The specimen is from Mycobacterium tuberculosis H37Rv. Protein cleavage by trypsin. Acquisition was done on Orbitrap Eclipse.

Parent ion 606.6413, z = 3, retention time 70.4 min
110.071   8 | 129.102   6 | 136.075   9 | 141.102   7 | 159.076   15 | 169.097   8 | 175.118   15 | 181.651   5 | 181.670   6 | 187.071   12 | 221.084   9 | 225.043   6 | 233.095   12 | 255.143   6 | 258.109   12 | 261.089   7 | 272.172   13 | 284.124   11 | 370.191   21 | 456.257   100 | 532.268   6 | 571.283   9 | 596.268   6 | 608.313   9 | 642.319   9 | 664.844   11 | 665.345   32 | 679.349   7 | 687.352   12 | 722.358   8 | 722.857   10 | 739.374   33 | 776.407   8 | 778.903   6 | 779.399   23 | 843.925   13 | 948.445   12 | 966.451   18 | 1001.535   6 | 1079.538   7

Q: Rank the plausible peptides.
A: DAALLEHDTLPADPSPR - 99%

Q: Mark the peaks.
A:
- 110.071: immonium H
- 141.102: internal-PA-CO
- 159.076: a2
- 169.097: internal-PA
- 175.118: y1
- 187.071: b2
- 255.143: y2-NH3
- 258.109: b3
- 272.172: y2
- 284.124: internal-PAD
- 370.191: y7^2
- 456.257: y4
- 571.283: y5
- 642.319: y6
- 739.374: y7
- 948.445: b9-H2O
- 966.451: b9
- 1079.538: b10

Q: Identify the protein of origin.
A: ESX-1 secretion system ATPase EccB1 (eccB1, P9WNR7), residues 454 to 470.

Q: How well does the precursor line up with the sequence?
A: Taking 606.6391 as the calculated m/z, the error equals +3.6 ppm.

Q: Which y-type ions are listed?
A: y1, y2, y4, y5, y6 and y7.